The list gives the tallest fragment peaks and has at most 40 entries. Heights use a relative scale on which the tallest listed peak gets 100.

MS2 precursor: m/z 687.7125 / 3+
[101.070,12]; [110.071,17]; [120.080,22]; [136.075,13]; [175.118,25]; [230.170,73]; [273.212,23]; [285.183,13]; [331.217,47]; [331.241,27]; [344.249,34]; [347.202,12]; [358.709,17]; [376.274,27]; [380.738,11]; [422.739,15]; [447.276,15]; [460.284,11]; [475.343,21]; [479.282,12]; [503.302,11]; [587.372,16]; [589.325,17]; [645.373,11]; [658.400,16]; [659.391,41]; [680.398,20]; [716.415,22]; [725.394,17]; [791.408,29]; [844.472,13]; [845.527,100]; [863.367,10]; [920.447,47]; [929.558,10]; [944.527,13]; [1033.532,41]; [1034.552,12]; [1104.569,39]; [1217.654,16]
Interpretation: K[+229.1629]TQEQLALEMAELTAR
Chance of being right: 65%
Alternative assignments: [+229.1629]-KTQEQLALEMAELTAR, 30%
Organism: Felis catus
Peak assignments, assuming the first: 101.070 -> immonium Q; 175.118 -> y1; 230.170 -> whole tag; 285.183 -> b3-H2O++; 347.202 -> y3; 358.709 -> b4++; 422.739 -> b5++; 460.284 -> y4; 479.282 -> b6++; 587.372 -> b3; 589.325 -> y5; 716.415 -> b4; 791.408 -> y7; 844.472 -> b5; 920.447 -> y8; 1033.532 -> y9; 1104.569 -> y10; 1217.654 -> y11

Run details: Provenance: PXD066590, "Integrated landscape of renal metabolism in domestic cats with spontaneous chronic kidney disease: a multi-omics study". Sample organism: Felis catus. The study profiles metabolic reprogramming in the kidneys of domestic cats with spontaneous chronic kidney disease, comparing healthy controls, early-stage (IRIS 1/2) and late-stage (IRIS 3/4) CKD. Renal cortex and medulla proteomes were measured with TMT 6-plex multiplexing, with pooled reference channels in every set, alongside serum metabolomics and tissue RNA-seq. The sample: material: kidney cortex. Proteolysis was carried out with trypsin. The mass spectrometer used for acquisition was Orbitrap Fusion Lumos.